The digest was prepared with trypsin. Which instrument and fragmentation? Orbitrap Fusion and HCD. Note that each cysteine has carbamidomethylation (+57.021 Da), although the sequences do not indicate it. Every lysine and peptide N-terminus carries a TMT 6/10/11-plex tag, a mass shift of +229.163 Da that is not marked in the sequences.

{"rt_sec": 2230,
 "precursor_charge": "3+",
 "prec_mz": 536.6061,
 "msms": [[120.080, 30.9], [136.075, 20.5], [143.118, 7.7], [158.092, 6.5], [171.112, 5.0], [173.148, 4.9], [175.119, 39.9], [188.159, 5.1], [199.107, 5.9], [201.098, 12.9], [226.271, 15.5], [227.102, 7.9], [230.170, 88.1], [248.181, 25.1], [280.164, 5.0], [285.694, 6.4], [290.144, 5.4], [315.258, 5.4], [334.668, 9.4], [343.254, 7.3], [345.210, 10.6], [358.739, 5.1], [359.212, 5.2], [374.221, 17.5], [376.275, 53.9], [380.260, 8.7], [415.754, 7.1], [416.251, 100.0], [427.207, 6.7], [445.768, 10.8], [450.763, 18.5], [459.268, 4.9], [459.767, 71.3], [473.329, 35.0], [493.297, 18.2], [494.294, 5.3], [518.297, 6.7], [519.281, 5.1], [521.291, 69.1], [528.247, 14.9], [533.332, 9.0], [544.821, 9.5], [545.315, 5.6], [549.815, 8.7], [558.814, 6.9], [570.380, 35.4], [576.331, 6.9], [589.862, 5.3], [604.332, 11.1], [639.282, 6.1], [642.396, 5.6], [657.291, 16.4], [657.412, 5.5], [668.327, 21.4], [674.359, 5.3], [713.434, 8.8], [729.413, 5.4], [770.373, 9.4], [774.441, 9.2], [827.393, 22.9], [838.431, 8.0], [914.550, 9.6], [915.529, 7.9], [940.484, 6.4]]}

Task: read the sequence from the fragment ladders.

Charge 3+ and m/z 536.6061 put the neutral mass of the precursor at 1606.796 Da.

y series, reading in from the C-terminus, initial value water plus a proton (19.018):
y1 175.119: +156.101 = R
y2 290.144: +115.025 = D
y3 427.207: +137.063 = H
y4 528.247: +101.040 = T
y5 657.291: +129.044 = E
y6 770.373: +113.082 = L/I
y7 827.393: +57.020 = G
y8 940.484: +113.091 = L/I
What is left from the last y ion to MH+: 667.32 = a gap, left open

The b ladder begins at 1.007 (a proton) and is read from the N-terminus:
b2 374.221: +373.214 = tentatively G + S, after taking off the terminal +229.16, order unknown
b3 521.291: +147.070 = F
b4 668.327: +147.036 = M(+15.99)
b6 838.431: +170.104 = tentatively A + V, or G + L/I, order unknown

Putting the steps together: [373.214]FM[Oxidation]LGLETHDR. This is not a full sequence. Read L as L or I.

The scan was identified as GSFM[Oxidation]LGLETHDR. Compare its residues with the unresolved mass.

- [TMT6plex]-GS: calculated 373.216, observed 373.214
Its calculated mass is 1606.798 Da, and the precursor gives 1606.796.

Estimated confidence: near certain, 99%
Interpreted peaks: 120.080 [imm F]; 158.092 [y1-NH3]; 175.119 [y1]; 230.170 [tag ion]; 290.144 [y2]; 374.221 [b2]; 427.207 [y3]; 493.297 [a3]; 521.291 [b3]; 528.247 [y4]; 639.282 [y5-H2O]; 657.291 [y5]; 668.327 [b4]; 770.373 [y6]; 827.393 [y7]; 838.431 [b6]; 940.484 [y8]